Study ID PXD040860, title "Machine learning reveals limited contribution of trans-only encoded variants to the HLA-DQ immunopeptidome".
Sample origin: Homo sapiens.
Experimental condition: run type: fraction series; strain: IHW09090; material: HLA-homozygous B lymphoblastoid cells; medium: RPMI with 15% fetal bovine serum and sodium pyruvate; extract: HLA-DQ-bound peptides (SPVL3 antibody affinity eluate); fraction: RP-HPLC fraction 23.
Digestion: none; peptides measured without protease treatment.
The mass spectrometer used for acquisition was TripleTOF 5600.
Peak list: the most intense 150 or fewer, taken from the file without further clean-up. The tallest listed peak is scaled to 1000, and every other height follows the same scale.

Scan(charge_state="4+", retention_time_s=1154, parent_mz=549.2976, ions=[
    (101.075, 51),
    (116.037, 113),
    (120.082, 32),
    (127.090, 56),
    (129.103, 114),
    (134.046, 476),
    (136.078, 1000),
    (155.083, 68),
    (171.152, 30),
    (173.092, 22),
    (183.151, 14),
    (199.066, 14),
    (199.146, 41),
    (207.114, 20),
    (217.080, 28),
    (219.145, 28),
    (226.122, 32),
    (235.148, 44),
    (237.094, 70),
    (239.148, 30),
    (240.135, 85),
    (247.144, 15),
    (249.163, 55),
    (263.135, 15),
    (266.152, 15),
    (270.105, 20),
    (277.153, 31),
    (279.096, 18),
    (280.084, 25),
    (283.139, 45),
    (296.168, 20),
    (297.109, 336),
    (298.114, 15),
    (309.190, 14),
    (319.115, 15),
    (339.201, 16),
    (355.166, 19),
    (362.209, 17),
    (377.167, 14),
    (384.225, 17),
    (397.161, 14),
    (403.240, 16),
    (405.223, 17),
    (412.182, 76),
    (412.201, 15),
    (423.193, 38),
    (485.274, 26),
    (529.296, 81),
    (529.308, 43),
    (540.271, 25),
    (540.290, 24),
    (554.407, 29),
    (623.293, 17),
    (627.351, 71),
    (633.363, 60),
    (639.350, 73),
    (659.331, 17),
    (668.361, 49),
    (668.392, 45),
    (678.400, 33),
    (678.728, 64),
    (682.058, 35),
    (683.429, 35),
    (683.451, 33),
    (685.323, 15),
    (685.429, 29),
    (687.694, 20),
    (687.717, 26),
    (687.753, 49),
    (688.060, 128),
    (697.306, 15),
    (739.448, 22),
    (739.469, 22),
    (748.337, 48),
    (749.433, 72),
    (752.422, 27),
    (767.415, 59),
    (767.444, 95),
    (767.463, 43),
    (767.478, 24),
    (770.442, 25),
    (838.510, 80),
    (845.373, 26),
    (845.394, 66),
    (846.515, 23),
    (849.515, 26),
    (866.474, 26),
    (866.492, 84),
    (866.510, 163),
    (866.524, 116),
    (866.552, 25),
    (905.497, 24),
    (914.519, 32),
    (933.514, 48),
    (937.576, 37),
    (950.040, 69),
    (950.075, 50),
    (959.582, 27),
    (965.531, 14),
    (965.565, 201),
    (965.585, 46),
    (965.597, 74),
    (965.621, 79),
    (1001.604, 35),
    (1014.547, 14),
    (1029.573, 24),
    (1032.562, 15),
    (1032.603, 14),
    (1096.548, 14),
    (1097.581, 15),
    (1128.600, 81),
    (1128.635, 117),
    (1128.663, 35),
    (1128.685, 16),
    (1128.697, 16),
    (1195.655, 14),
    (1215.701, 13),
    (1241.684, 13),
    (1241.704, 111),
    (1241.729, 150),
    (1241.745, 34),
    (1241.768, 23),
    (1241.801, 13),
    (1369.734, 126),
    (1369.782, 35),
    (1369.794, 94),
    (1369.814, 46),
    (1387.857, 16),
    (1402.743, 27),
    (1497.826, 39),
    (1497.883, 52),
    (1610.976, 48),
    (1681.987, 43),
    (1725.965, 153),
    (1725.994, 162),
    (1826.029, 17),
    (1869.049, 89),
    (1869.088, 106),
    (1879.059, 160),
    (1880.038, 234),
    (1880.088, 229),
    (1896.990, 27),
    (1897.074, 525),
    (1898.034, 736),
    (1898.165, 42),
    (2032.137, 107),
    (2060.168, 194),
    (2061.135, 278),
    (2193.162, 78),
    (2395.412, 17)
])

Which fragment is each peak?
ion	m/z
y1	134.046
y2	297.109
y6	697.306
b2	155.083
b3	283.139
b4	412.182
b5	540.271
b6	668.361
b7	767.444
b7++	384.225
b8	866.510
b9	965.585
b10	1128.635
b11	1241.729
b12	1369.782
b13	1497.883
b13++	749.433
b14	1610.976
b15	1725.994
b17+++	633.363
b18	2061.135
b18+++	687.717
y2-H2O	279.096
b16-NH3++	905.497
b17-H2O	1880.088
a7	739.448
a8	838.510
VVY internal	362.209
QKLD internal	485.274
immonium Y	136.078
y2 13C	298.114

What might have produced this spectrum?
GPQEKKVVVYLQKLDTAYD (confidence 99%)